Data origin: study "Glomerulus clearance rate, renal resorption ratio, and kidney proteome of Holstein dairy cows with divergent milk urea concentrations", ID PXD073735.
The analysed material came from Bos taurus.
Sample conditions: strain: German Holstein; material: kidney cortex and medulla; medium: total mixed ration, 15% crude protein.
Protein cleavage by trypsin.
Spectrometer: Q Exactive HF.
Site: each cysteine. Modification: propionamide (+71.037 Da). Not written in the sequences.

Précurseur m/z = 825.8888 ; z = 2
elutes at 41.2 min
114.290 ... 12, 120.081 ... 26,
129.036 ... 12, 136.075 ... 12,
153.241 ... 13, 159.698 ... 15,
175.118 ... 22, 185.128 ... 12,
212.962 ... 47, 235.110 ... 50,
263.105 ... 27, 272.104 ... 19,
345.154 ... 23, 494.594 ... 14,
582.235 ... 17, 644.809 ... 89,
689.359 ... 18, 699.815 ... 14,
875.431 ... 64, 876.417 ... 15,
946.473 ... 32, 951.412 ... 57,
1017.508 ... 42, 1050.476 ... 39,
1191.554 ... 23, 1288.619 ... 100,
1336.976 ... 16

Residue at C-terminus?
It is arginine (R).

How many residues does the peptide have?
It contains 14 residues.

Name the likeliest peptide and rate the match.
FSQPCAAGECLQVR
P(correct): 99%

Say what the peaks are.
immonium F 120.08; y1+ 175.12; b2+ 235.11; internal PC 272.10; b3-H2O+ 345.15; y11++ 644.81; y7+ 875.43; y8+ 946.47; y9+ 1017.51; y10+ 1191.55; y11+ 1288.62

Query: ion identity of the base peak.
m/z 1288.619 represents y11+, namely the last 11 residues (PCAAGECLQVR), charge 1+.

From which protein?
Aminopeptidase B (RNPEP, G3X743), residues 124 to 137; the same sequence is also encoded elsewhere (other genes: 1).

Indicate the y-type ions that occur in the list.
y1, y7, y8, y9, y10 and y11.

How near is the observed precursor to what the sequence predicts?
The m/z should be 825.8900 in theory, so the error is -1.4 ppm.